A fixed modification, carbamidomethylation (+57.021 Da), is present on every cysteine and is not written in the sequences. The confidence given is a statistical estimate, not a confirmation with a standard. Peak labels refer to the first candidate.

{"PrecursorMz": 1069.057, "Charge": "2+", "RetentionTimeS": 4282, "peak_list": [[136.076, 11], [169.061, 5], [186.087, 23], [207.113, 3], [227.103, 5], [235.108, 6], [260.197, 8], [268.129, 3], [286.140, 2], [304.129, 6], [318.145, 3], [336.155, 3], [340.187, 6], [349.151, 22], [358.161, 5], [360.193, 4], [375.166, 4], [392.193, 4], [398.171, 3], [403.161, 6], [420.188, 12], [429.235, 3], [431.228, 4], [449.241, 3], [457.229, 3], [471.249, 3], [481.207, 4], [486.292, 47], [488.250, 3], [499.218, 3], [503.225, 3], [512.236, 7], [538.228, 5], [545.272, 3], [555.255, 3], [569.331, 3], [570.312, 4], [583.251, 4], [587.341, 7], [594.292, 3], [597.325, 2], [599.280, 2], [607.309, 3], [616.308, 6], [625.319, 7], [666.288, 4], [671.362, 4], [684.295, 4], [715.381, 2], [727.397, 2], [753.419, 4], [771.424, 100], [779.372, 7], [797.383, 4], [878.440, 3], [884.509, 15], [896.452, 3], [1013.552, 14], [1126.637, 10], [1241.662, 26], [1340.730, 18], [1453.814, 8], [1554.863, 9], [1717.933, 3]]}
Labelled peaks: 136.08 (imm. Y), 169.06 (b2-NH3), 186.09 (b2), 207.11 (YA-CO internal), 227.10 (PE internal), 235.11 (YA internal), 260.20 (y2), 268.13 (PST-H2O internal), 286.14 (PST internal), 318.15 (AYT-H2O internal), 336.16 (AYT internal), 340.19 (EIP internal), 349.15 (b3), 358.16 (DIE internal), 392.19 (a4), 398.17 (YAY internal), 403.16 (b4-NH3), 420.19 (b4), 429.24 (TLVD internal), 449.24 (AYTL internal), 457.23 (VDIE internal), 486.29 (y4), 499.22 (YAYT internal), 512.24 (PSTPE internal), 555.26 (a5), 569.33 (y5-H2O), 570.31 (y5-NH3), 583.25 (b5), 587.34 (y5), 625.32 (PSTPEI internal), 666.29 (b6-H2O), 684.30 (b6), 753.42 (y7-H2O), 771.42 (y7), 779.37 (b7-H2O), 797.38 (b7), 878.44 (b8-H2O), 884.51 (y8), 896.45 (b8), 1013.55 (y9), 1126.64 (y10), 1241.66 (y11), 1340.73 (y12), 1453.81 (y13), 1554.86 (y14), 1717.93 (y15)
Leading candidate: GQYAYTLVDIEIPSTPEIK 99%
Modifications: none
Formula: C98H153N21O32
Calculated monoisotopic mass: 2136.0991 Da
Intensity explained: 88%
Bond coverage: 14 of 18
Source protein: D-3-phosphoglycerate dehydrogenase (GQ588_01340, A0A857DFJ4)
Protein's organism: Dehalobacter restrictus
Measured neutral mass: 2136.099 Da
Order taken from the database: G1-Q2, P13-S14, P16-E17, I18-K19

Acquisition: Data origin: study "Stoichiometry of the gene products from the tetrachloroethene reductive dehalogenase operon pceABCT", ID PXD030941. The sample analysed here came from Dehalobacter restrictus. For digestion, trypsin was used. Mass spectrometer: Orbitrap Exploris 480. Fragmentation method: HCD.